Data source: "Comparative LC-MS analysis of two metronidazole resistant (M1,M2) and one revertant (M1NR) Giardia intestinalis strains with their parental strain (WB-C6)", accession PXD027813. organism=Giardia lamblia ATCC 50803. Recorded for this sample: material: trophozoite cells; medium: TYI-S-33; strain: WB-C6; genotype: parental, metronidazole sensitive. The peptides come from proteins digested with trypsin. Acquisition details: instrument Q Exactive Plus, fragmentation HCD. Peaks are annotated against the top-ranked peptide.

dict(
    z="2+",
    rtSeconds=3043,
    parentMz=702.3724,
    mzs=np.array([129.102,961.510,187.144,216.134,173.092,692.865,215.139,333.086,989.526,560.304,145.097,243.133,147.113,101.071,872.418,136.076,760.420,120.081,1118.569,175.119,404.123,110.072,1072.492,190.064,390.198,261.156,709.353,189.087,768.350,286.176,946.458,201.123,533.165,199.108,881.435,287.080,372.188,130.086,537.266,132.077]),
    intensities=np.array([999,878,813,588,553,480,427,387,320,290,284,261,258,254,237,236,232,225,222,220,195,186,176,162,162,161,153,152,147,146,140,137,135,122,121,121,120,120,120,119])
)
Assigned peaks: y(1) 147.113, y(3) 390.198, y(5) 560.304, y(7) 760.420, y(9) 989.526, y(10) 1118.569, b(2) 173.092, b(3) 286.176, y(1)-H2O 129.102, y(1)-NH3 130.086, y(3)-H2O 372.188, a(2) 145.097, immonium Q 101.071
Putative peptide: TALETQSIGLQDK
Confidence in the match: secure
Mods: none; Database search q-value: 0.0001; From protein: Coiled-coil protein (GL50803_00115245, A8BUP1); Protein positions: 484-496; Species: Giardia intestinalis; Neutral mass: 1402.730 Da; Order not fixed by the main ion series: T1-A2, T5-Q6, S7-I8, G9-L10, Q11-D12